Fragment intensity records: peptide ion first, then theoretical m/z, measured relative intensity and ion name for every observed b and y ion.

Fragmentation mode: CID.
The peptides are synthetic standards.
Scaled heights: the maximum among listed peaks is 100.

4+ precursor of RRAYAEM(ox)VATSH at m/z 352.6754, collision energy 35
(128.754;1) b3(3+)
(156.077;6) y1
(157.108;1) b2(2+)
(172.582;1) y3(2+)
(206.787;1) b5(3+)
(208.100;3) y4(2+)
(243.109;2) y2
(249.801;1) b6(3+)
(257.635;3) y5(2+)
(274.159;3) b4(2+)
(298.813;53) b7(3+)
(309.677;2) b5(2+)
(313.210;1) b2
(331.152;5) y6(2+)
(344.156;68) y3
(374.198;15) b6(2+)
(389.198;2) b10(3+)
(415.194;25) y4
(417.864;4) y11(3+)
(418.208;4) b11(3+)
(447.716;92) b7(2+)
(497.250;100) b8(2+)
(512.724;1) y9(2+)
(514.262;4) y5
(532.769;2) b9(2+)
(547.310;1) b4
(790.340;1) y7

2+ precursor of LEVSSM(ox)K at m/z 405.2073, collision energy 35
(147.113;1) y1
(234.610;1) y4(2+)
(243.134;54) b2
(284.144;1) y5(2+)
(294.148;1) y2
(342.202;7) b3
(348.665;2) y6(2+)
(381.180;3) y3
(429.234;1) b4
(468.212;22) y4
(516.266;1) b5
(567.281;100) y5
(663.302;1) b6
(696.323;6) y6

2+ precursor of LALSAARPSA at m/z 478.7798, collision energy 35
(177.087;1) y2
(185.128;59) b2
(251.143;1) y5(2+)
(274.140;60) y3
(298.213;28) b3
(330.177;2) y7(2+)
(342.214;1) b7(2+)
(385.245;27) b4
(386.719;94) y8(2+)
(422.238;6) y9(2+)
(430.241;32) y4
(434.256;64) b9(2+)
(456.282;95) b5
(501.278;100) y5
(527.319;13) b6
(572.315;52) y6
(659.347;93) y7
(683.420;82) b7
(772.431;55) y8
(780.473;1) b8
(843.468;7) y9
(867.505;2) b9

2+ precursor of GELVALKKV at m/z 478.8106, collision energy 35
(187.071;27) b2
(244.184;1) y4(2+)
(246.181;25) y2
(279.702;2) y5(2+)
(300.155;63) b3
(329.237;6) y6(2+)
(356.224;1) b7(2+)
(374.276;18) y3
(385.779;95) y7(2+)
(399.224;16) b4
(420.271;4) b8(2+)
(450.300;8) y8(2+)
(470.261;33) b5
(487.360;15) y4
(558.397;100) y5
(583.345;24) b6
(657.466;57) y6
(711.440;5) b7
(770.550;20) y7
(839.535;12) b8

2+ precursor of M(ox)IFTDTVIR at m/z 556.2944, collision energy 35
(175.119;3) y1
(261.127;20) b2
(288.203;5) y2
(387.271;3) y3
(408.195;24) b3
(426.235;1) y7(2+)
(482.777;1) y8(2+)
(488.319;10) y4
(509.243;5) b4
(603.346;12) y5
(624.270;5) b5
(704.394;39) y6
(725.317;2) b6
(824.386;3) b7
(851.462;100) y7
(937.470;5) b8
(964.546;2) y8

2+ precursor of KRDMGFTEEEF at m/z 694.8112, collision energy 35
(285.203;4) b2
(295.129;1) y2
(368.184;1) b6(2+)
(400.230;12) b3
(418.708;1) b7(2+)
(424.171;3) y3
(483.229;9) b8(2+)
(531.271;7) b4
(547.750;31) b9(2+)
(553.214;3) y4
(588.292;5) b5
(612.272;100) b10(2+)
(630.764;1) y10(2+)
(654.262;6) y5
(735.361;23) b6
(801.330;2) y6
(836.408;6) b7
(858.352;1) y7
(965.451;29) b8
(989.392;9) y8
(1094.494;24) b9
(1104.419;2) y9
(1223.536;4) b10
(1260.520;7) y10